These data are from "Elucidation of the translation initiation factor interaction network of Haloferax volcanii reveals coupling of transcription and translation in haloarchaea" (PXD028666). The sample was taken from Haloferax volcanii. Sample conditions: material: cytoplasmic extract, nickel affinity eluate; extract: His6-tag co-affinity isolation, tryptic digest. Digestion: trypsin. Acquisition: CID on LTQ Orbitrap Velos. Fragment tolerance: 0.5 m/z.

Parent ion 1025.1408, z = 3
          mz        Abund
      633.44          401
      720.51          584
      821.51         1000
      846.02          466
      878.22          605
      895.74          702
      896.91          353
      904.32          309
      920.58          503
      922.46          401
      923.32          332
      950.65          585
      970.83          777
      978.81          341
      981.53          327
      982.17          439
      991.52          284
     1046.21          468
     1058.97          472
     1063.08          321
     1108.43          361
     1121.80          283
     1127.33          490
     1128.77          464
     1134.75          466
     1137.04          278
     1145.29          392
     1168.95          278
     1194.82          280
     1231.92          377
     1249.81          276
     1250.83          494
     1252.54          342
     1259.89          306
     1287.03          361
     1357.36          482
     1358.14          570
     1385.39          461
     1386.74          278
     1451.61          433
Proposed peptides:
1) TERDAYADLGATTQEAMDIAETSMDIVR, 0.90
Calculated mass: 3072.4016 Da
Intensity explained: 37%
Bonds covered: 9 of 27
Observed mass: 3072.401 Da
Stretches of unproven order: T1-D8, L9-G10, A11-E15, A16-M17, I19-A20, M24-R28
Peak identities:
- y5, 633.44
- y6, 720.51
- y7, 821.51
- b8, 922.46
- y8, 950.65
- b18^2, 970.83
- y18^2, 991.52
- b21^2, 1127.33
- y10, 1134.75
- b22-H2O^2 or b22-NH3^2, 1168.95
- y11, 1249.81
- y24^2 or b24^2, 1287.03
- y13, 1451.61